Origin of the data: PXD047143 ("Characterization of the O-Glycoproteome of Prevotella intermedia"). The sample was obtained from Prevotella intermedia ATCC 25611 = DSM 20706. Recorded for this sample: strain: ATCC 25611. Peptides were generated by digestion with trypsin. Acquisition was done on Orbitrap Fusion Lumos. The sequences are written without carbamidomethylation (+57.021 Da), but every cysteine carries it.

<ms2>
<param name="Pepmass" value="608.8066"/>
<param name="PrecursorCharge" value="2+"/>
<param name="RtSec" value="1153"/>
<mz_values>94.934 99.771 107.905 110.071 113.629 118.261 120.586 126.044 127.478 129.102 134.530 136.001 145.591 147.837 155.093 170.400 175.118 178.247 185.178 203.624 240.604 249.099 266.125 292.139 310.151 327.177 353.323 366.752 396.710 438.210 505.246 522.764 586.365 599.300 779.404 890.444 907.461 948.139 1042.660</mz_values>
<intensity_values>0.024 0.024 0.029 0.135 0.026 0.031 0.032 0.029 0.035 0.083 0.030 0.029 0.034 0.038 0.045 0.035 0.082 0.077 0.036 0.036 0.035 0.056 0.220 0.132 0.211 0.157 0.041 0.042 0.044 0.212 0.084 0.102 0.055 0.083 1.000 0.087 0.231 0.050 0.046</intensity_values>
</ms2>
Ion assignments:
175.12: y1
779.40: y7
907.46: y8
522.76: y9^2
310.15: b3
438.21: b4
890.44: y8-NH3
292.14: b3-H2O
266.13: int. HQ
110.07: immonium H
Peptide candidates:
  ATHQPSGTVYR | strong, 85%
  anything else | very weak, 15%
Modified residues: none
Formula: C52H81N17O17
Mass error: -0.8 ppm
Observed mass: 1215.599 Da